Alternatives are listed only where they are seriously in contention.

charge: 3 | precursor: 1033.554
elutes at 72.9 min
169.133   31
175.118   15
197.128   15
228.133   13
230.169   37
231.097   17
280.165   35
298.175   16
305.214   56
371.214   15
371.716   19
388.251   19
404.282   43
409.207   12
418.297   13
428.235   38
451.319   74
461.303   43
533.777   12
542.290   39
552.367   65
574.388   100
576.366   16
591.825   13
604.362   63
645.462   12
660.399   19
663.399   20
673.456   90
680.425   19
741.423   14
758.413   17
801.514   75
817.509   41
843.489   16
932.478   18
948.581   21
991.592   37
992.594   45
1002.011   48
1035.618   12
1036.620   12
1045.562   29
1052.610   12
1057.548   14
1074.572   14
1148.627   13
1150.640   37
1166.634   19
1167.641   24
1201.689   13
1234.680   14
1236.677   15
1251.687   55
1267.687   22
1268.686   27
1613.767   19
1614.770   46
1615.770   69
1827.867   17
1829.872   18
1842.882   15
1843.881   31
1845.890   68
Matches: unassigned

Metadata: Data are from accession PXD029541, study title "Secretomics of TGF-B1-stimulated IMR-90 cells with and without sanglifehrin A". The biological source of the sample is Homo sapiens. The sample: strain: IMR-90; material: lung fibroblast culture supernatant (secretome); method: TMT multiplexed, Orbitrap Fusion Lumos; extract: tryptic peptides. Enzyme: trypsin.